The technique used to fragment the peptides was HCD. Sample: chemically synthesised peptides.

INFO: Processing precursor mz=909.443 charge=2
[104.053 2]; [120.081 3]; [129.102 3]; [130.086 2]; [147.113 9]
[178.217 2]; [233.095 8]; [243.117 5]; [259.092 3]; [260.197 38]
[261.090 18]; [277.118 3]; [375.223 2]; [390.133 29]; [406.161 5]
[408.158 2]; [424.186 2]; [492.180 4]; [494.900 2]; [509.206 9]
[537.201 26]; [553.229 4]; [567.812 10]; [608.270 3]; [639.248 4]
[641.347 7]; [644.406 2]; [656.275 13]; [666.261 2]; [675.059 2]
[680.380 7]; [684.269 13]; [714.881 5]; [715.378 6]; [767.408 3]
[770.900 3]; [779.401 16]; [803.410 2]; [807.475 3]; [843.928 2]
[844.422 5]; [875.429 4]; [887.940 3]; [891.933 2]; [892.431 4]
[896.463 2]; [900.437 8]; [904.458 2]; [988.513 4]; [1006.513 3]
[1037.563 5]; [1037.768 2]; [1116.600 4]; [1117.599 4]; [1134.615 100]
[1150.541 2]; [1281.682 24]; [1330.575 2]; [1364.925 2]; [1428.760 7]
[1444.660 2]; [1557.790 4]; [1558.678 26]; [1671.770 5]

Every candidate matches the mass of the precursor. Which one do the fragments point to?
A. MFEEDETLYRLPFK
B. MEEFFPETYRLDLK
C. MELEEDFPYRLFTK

Answer: B

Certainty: very strong
Peak identities: 104.053 (imm(M)); 120.081 (imm(F)); 129.102 (y1-H2O+); 130.086 (y1-NH3+); 147.113 (y1+); 233.095 (a2+); 259.092 (int. EE); 260.197 (y2+); 261.090 (b2+); 277.118 (int. EF); 375.223 (y3+); 390.133 (b3+); 406.161 (int. EEF); 424.186 (int. EFF); 509.206 (a4+); 537.201 (b4+); 553.229 (int. EEFF); 567.812 (y9++); 641.347 (y10++); 644.406 (y5+); 656.275 (a5+); 666.261 (b5-H2O+); 684.269 (b5+); 714.881 (y11++); 715.378 (y11++ isotope); 779.401 (y12++); 807.475 (y6+); 843.928 (y13++); 900.437 (prec-H2O++); 1037.563 (y8+); 1116.600 (y9-H2O+); 1117.599 (y9-NH3+); 1134.615 (y9+); 1281.682 (y10+); 1330.575 (b10+); 1428.760 (y11+); 1557.790 (y12+); 1558.678 (b12+); 1671.770 (b13+)